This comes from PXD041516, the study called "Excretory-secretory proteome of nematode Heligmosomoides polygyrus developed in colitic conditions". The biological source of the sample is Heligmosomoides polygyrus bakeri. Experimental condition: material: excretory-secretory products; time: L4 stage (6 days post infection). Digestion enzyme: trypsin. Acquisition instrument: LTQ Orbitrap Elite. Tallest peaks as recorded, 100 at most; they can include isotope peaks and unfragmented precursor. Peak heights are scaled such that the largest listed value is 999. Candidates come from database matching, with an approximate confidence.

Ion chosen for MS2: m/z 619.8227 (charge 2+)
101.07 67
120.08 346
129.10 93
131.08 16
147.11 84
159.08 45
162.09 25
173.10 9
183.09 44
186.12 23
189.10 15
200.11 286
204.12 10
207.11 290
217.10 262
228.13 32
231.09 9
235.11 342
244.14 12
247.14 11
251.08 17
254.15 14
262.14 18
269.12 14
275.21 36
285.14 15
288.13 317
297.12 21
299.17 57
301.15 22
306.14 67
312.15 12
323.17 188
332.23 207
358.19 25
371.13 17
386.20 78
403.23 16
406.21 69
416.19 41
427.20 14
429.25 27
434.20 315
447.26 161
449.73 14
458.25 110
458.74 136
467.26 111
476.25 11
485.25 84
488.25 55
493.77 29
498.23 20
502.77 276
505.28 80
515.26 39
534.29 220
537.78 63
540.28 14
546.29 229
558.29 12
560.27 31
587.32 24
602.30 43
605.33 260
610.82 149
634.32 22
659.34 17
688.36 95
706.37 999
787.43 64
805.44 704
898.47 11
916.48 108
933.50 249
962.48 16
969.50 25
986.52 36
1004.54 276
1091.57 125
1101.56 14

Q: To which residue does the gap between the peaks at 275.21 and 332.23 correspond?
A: Gap 57.02: glycine (G), residue mass 57.02.

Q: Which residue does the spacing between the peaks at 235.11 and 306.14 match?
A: Subtraction gives 71.03, which matches the residue mass of alanine (A) (71.04).

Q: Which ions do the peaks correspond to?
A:
- 147.11: y1
- 275.21: y2
- 332.23: y3
- 447.26: y4
- 534.29: y5
- 605.33: y6
- 706.37: y7
- 805.44: y8
- 403.23: y8 2+
- 933.50: y9
- 467.26: y9 2+
- 1004.54: y10
- 502.77: y10 2+
- 1091.57: y11
- 546.29: y11 2+
- 235.11: b2
- 306.14: b3
- 434.20: b4
- 634.32: b6
- 429.25: y4-H2O
- 587.32: y6-H2O
- 688.36: y7-H2O
- 787.43: y8-H2O
- 916.48: y9-NH3
- 458.25: y9-H2O 2+
- 458.74: y9-NH3 2+
- 986.52: y10-H2O
- 493.77: y10-H2O 2+
- 537.78: y11-NH3 2+
- 217.10: b2-H2O
- 288.13: b3-H2O
- 416.19: b4-H2O
- 515.26: b5-H2O
- 207.11: a2
- 406.21: a4
- 610.82: p-H2O 2+
- 131.08: int SA-CO
- 159.08: int SA
- 186.12: int GK
- 228.13: int QV
- 299.17: int AQV
- 301.15: int N[Deamidated]GK
- 386.20: int SAQV
- 101.07: imm. Q
- 120.08: imm. F

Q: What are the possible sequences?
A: FSAQVTASN[Deamidated]GKK
P(correct): 0.99

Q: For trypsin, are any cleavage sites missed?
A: Missed after K11; count 1.